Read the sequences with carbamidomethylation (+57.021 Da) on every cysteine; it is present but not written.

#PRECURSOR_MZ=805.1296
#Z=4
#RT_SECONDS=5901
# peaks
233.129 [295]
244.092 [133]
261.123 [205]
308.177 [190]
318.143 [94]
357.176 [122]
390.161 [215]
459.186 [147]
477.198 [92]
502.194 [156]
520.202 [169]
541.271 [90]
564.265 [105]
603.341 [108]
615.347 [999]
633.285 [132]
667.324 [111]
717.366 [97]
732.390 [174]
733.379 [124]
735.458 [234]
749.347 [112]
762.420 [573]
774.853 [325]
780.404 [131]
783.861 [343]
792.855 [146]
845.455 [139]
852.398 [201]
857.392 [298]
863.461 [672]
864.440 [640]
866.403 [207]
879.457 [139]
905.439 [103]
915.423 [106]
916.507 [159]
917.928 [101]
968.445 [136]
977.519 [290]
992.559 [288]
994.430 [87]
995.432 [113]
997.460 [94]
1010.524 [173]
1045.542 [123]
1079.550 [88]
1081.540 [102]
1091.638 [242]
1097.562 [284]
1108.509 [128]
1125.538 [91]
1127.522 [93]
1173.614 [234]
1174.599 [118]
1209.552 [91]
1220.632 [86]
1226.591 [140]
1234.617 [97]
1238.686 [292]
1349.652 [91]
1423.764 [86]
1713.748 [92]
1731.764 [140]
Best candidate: FNVFHWHLVDDSSFPYESFTFPELTR [probable]
Share of listed intensity explained: 48%
Protein: Beta-hexosaminidase subunit alpha (Hexa, P29416)
Residues: 198-223
Observed mass: 3216.489 Da
Peaks accounted for:
ion	m/z
y5	615.347
y7	863.461
y6	762.420
b13-H2O²⁺	783.861
b14-H2O²⁺	857.392
PY-CO internal	233.129
y9	1097.562
b14²⁺	866.403
PY internal	261.123
y14-NH3²⁺	852.398
y5²⁺	308.177
y8	1010.524
b13²⁺	792.855
y10	1226.591
b14	1731.764
y7-H2O	845.455
b7	968.445
b12²⁺	749.347
b8	1081.540
b14-H2O	1713.748
PYES internal	477.198
y19²⁺	1125.538
b8²⁺	541.271
y9-H2O	1079.550

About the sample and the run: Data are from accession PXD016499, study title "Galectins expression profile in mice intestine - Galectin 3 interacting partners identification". Organism of origin: Mus musculus. The digest was prepared with trypsin. These are HCD spectra.